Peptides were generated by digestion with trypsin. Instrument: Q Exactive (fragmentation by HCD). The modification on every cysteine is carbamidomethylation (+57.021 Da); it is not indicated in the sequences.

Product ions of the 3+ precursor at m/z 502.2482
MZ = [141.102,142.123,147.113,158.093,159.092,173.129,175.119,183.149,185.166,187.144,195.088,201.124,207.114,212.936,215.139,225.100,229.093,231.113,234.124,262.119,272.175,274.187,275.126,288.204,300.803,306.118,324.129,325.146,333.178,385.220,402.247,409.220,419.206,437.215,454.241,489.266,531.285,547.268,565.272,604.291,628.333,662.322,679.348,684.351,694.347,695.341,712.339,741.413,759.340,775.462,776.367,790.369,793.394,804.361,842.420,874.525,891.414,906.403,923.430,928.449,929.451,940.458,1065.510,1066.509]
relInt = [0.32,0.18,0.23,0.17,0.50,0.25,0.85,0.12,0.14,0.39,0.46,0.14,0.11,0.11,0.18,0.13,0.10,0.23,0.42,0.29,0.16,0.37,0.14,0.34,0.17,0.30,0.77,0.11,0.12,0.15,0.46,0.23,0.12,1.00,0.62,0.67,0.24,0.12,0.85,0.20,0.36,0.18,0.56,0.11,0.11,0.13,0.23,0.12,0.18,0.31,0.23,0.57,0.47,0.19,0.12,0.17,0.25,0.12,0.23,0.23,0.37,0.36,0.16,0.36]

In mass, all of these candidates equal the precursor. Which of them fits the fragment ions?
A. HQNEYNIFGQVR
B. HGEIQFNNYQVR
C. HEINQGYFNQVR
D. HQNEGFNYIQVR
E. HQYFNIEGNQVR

B

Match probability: 99%
Identified fragments: 437.215 is b4, 175.119 is y1, 565.272 is b5, 324.129 is b3, 679.348 is y5, 793.394 is y6, 195.088 is b2, 402.247 is y3, 234.124 is internal FN-CO, 274.187 is y2, 940.458 is y7, 306.118 is b3-H2O, 262.119 is internal FN, 923.430 is y7-NH3, 776.367 is y6-NH3, 409.220 is a4, 712.339 is b6, 662.322 is y5-NH3, 158.093 is y1-NH3, 385.220 is y3-NH3, 419.206 is b4-H2O, 547.268 is b5-H2O, 229.093 is internal NN
Probable second peptide in the scan: LTWDPTSGK/2 at m/z 502.76, with 147.113 is y1, 215.139 is b2, 489.266 is y5, 604.291 is y6, 790.369 is y7, 891.414 is y8